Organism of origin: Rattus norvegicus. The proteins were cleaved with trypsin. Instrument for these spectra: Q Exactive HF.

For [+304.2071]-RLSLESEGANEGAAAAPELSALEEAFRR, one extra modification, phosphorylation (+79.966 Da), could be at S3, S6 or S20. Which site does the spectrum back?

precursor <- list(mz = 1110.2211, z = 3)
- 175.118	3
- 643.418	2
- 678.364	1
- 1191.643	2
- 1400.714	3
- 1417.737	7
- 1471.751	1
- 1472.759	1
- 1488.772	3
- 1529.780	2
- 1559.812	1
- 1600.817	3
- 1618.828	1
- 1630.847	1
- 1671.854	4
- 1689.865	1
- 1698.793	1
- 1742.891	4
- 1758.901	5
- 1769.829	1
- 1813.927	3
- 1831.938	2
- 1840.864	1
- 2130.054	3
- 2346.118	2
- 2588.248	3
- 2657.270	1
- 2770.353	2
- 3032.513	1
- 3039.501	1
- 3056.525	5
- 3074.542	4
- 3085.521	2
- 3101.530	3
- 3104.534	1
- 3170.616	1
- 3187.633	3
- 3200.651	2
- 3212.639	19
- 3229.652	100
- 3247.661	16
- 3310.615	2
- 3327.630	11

The observation of y23+ at 2346.118 and y25+ at 2588.248 is consistent with S3 and inconsistent with S6. Supporting ion data: y12+ at 1417.737, y17+ at 1758.901 and y21+ at 2130.054. Fit: S3, not S20. The modification lies on S3, hence [+304.2071]-RLS[+79.9663]LESEGANEGAAAAPELSALEEAFRR.

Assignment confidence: 0.95
Peak annotations: 175.118: y1+; 678.364: y5+; 1191.643: y10+; 1417.737: y12+; 1488.772: y13+; 1559.812: y14+; 1630.847: y15+; 1758.901: y17+; 2130.054: y21+; 2346.118: y23+; 2588.248: y25+; 1698.793: b13+; 1769.829: b14+; 1840.864: b15+; 1400.714: y12-NH3+; 1471.751: y13-NH3+; 2657.270: y26-H3PO4+; 2770.353: y27-H3PO4+; 643.418: b3-H3PO4+; 1472.759: b11-H3PO4+; 1529.780: b12-H3PO4+; 1600.817: b13-H3PO4+; 1671.854: b14-H3PO4+; 1742.891: b15-H3PO4+; 1813.927: b16-H3PO4+; 3056.525: b27-H3PO4+